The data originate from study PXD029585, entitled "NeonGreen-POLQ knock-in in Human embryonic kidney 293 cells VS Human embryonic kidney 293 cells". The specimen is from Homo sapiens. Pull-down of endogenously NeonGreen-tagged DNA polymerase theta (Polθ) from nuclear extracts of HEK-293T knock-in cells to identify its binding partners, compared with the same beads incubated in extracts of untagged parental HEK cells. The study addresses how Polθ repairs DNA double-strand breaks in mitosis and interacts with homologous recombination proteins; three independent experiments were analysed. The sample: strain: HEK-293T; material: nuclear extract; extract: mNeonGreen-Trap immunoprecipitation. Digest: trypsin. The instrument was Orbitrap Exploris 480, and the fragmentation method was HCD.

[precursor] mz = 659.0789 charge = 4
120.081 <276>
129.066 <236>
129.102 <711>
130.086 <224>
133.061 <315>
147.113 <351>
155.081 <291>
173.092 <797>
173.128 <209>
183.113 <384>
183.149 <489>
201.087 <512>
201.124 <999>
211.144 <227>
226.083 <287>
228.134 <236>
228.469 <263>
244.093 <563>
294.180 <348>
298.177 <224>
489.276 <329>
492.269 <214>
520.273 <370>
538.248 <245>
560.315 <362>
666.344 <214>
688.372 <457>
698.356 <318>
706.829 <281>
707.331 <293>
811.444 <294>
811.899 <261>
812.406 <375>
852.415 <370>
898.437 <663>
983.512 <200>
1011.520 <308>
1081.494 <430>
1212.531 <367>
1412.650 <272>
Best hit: AENQALRDIPLSLMNDWKDEFK
Chance of being right: 0.99
Mods: none
Monoisotopic mass: 2632.2955 Da
Matched intensity: 73%
Bonds covered: 11 of 21
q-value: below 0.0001
Source protein: Zinc finger protein 512B (ZNF512B, Q96KM6)
Species: Homo sapiens
Residues the ladder does not order: A1-E2, N3-D8, P10-L11, S12-L13, N15-D16, D19-E20
Assigned peaks:
147.113  y1
294.180  y2
538.248  y4
666.344  y5
852.415  y6
1081.494  y8
1212.531  y9
1412.650  y11
706.829  y11++
811.899  y13++
201.087  b2
898.437  b8
1011.520  b9
129.102  y1-H2O
130.086  y1-NH3
173.092  a2
173.128  LS-CO internal
183.113  LS-H2O internal
183.149  IP-CO internal
201.124  LS internal
211.144  IP internal
226.083  EN-H2O internal
244.093  EN internal
298.177  PLS internal
120.081  imm(F)
707.331  y11++ 13C
812.406  y13++ 13C